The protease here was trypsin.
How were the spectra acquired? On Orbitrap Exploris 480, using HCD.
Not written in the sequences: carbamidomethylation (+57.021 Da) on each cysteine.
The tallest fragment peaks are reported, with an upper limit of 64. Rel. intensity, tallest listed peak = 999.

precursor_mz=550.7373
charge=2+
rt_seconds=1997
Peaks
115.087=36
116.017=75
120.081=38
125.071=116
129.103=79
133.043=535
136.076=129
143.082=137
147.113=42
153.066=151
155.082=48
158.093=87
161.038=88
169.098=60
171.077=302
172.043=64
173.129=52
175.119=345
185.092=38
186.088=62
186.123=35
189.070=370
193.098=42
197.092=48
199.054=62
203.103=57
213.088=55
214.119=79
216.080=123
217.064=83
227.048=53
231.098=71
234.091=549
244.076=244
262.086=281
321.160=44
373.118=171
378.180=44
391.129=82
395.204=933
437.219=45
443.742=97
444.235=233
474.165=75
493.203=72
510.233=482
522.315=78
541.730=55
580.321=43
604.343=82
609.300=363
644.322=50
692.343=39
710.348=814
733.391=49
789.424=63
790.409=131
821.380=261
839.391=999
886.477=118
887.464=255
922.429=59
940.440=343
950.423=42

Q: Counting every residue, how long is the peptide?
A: Peptide length = 9 residues.

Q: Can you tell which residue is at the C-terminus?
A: Arginine (R).

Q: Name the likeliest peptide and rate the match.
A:
1) CTETVDGYR	0.99

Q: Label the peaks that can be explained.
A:
| m/z | ion |
|---|---|
| 175.119 | y1 |
| 395.204 | y3 |
| 510.233 | y4 |
| 609.300 | y5 |
| 710.348 | y6 |
| 839.391 | y7 |
| 940.440 | y8 |
| 262.086 | b2 |
| 391.129 | b3 |
| 158.093 | y1-NH3 |
| 321.160 | y2-NH3 |
| 378.180 | y3-NH3 |
| 493.203 | y4-NH3 |
| 692.343 | y6-H2O |
| 821.380 | y7-H2O |
| 922.429 | y8-H2O |
| 244.076 | b2-H2O |
| 373.118 | b3-H2O |
| 474.165 | b4-H2O |
| 133.043 | a1 |
| 234.091 | a2 |
| 541.730 | parent-H2O^2 |
| 203.103 | internal-TE-CO |
| 213.088 | internal-TE-H2O |
| 231.098 | internal-TE |
| 136.076 | Imm-Y |

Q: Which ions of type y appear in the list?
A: y1, y3, y4, y5, y6, y7 and y8.

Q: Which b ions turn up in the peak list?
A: b2 and b3.

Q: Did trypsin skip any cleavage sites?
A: Zero.